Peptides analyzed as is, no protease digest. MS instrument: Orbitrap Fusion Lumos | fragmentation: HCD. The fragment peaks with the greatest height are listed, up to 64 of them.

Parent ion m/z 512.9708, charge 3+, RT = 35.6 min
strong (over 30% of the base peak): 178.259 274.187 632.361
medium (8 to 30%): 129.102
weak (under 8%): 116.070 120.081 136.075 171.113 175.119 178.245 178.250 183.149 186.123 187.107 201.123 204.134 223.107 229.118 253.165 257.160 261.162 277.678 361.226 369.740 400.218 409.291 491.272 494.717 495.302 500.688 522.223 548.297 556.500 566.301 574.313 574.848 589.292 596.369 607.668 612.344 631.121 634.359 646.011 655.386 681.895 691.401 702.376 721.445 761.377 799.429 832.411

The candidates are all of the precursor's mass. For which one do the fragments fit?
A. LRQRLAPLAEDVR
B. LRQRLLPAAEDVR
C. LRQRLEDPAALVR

A (LRQRLAPLAEDVR).

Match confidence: very strong
Peak identities:
175.119 y1
253.165 b2-NH3
257.160 y2-NH3
274.187 y2
277.678 b4^2
361.226 b6-NH3^2
369.740 b6^2
400.218 y7^2
574.848 b10^2
589.292 y5
632.361 b11^2
634.359 y11^2
681.895 b12^2
702.376 y6
721.445 b6-NH3
799.429 y7